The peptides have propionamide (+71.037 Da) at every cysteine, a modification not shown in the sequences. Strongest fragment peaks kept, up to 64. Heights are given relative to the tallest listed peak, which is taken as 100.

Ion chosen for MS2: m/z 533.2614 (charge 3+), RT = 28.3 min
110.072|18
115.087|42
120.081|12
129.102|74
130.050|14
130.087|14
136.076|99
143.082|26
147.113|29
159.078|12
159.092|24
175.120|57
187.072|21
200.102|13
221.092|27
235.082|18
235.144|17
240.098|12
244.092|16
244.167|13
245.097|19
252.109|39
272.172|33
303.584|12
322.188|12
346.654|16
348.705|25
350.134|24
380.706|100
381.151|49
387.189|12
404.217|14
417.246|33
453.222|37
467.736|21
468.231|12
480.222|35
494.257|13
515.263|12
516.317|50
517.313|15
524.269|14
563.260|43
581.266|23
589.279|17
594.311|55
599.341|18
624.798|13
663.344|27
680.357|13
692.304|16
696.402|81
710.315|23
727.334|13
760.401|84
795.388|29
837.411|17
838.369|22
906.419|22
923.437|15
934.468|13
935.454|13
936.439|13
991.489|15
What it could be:
1) NHEVTEQPM(+15.99)VLER (prob. 99%)
Elemental formula: C66H108N20O24S; Error: +3.6 ppm; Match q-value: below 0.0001; From protein: Sulfatase N-terminal domain-containing protein (LOC516494, A0ABI0NMJ8); Measured neutral mass: 1596.762 Da
What each peak is:
380.706 → y_6(2+)
760.401 → y_6
696.402 → y_6-CH4SO
175.120 → y_1
516.317 → y_4
381.151 → b_3
563.260 → b_5-H2O
252.109 → b_2
480.222 → b_4
417.246 → y_3
663.344 → y_5
348.705 → y_6-CH4SO(2+)
581.266 → b_5
710.315 → b_6
838.369 → b_7
110.072 → imm H
235.082 → b_2-NH3
692.304 → b_6-H2O
346.654 → b_6-H2O(2+)
Apparently also in the isolation window: YGEAGEGPGWGGAHPR, 3+, precursor 533.24. Ions: b_2 221.092, y_2 272.172, b_3 350.134, y_6 594.311, y_8 837.411, y_9 934.468, y_10 991.489

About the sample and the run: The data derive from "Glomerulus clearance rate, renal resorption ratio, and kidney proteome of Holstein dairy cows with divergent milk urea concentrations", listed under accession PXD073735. The material is from Bos taurus. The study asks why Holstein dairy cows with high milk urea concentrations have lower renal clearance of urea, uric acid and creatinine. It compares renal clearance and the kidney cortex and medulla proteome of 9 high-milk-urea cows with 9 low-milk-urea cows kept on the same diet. The sample: strain: German Holstein; material: kidney cortex and medulla; medium: total mixed ration, 15% crude protein. The protease used was trypsin. Acquisition was done on Q Exactive HF.